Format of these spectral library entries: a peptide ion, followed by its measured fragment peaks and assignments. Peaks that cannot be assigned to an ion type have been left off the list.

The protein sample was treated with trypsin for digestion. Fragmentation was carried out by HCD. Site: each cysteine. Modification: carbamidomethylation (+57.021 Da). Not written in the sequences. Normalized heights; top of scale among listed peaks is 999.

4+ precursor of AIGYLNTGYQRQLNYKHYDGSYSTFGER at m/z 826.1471
157.133  999 a2+
175.119  103 y1+
185.128  311 b2+
193.097  163 GY-CO internal
221.092  80 GY internal
228.134  25 LN internal
242.149  152 b3+
273.134  57 HY-CO internal
301.129  43 HY internal
334.175  55 IGY internal
344.157  30 y3-NH3+
361.183  23 y3+
377.218  98 a4+
405.212  72 b4+
508.253  32 y4+
518.296  24 b5+
609.299  29 y5+
696.331  76 y6+
709.801  167 y12++
773.847  23 y13++
780.116  87 y26++++
780.364  91 y26++++ 13C
780.616  97 y26++++ 13C2
808.386  22 y27++++
808.632  36 y27++++ 13C
808.885  45 y27++++ 13C2
821.642  68 precursor-H2O++++
821.891  134 precursor-NH3++++
822.142  100 precursor-NH3++++ 13C
857.064  56 y21+++
859.395  38 y7+
890.748  62 y22+++
928.763  188 y23+++
946.425  28 y8+
966.456  255 y24+++
1003.447  276 y9+
1020.810  65 y25+++
1039.819  874 y26+++
1118.475  185 y10+
1281.535  251 y11+
1418.594  154 y12+
How sure: almost certain, 99%